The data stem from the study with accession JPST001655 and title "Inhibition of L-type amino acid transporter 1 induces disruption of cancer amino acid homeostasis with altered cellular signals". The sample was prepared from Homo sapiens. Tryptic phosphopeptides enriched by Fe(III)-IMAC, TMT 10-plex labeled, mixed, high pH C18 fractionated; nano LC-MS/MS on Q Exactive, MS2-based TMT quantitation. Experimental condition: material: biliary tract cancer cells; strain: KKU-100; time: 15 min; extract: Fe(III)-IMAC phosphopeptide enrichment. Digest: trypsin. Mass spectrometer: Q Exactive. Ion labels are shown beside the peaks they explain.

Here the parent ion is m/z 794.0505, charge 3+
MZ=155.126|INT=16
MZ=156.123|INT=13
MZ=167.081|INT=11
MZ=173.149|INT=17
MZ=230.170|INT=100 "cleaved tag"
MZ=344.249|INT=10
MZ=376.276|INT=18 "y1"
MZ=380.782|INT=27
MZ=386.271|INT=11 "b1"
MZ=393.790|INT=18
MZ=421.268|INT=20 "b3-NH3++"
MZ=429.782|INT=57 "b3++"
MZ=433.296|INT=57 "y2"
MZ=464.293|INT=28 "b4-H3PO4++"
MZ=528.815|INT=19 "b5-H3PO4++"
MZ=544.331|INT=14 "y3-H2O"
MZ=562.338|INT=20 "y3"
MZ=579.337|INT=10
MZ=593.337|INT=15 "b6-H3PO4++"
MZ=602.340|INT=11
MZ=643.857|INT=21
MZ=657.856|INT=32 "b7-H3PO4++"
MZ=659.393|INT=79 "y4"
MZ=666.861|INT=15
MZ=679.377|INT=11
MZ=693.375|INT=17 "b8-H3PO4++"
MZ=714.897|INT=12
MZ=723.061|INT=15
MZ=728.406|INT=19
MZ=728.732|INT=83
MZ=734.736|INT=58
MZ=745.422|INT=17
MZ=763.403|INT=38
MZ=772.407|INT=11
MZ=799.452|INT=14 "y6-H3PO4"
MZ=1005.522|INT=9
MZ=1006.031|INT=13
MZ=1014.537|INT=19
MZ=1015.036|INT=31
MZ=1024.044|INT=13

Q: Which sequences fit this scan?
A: [+229.1629]-RK[+229.1629]DS[+79.9663]EEEAAS[+79.9663]PEGK[+229.1629]
Estimated confidence: 99%

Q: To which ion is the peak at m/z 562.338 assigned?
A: At m/z 562.338: y3, corresponding to the last 3 residues (EGK), charge 1+.

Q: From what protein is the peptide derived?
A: Fanconi anemia group E protein (FANCE, Q9HB96), residues 201 to 214.